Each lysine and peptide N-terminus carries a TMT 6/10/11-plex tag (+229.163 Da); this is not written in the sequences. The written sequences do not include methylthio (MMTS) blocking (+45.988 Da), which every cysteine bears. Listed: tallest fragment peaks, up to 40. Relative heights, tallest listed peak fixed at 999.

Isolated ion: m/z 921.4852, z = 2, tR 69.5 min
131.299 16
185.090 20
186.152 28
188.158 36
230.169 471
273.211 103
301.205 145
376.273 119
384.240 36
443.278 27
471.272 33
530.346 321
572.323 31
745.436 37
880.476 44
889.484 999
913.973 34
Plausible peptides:
1) AM[Oxidation]STTSVSSSQPGK 90%
Modifications: oxidation on M2 | Monoisotopic mass: 1840.9606 Da | Precursor mass error: -2.6 ppm | Intensity explained: 89% | Backbone bonds with an ion: 4 of 13 | Source protein: Drebrin-like protein (Dbnl, Q9JHL4) | Protein positions: 275-288 | Taxon: Rattus norvegicus | Measured neutral mass: 1840.956 Da
Ion assignments:
| m/z | ion |
|---|---|
| 889.484 | prec-CH4SO^2+ |
| 230.169 | intact tag |
| 530.346 | y3 |
| 301.205 | b1 |
| 376.273 | y1 |
| 273.211 | a1 |
| 745.436 | y5 |
| 572.323 | b4-CH4SO |

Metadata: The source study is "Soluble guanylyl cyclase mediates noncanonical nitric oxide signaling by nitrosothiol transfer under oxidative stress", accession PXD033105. Species listed for the study: Mus musculus and Rattus norvegicus. For digestion, trypsin was used. The peptides were measured on Q Exactive HF.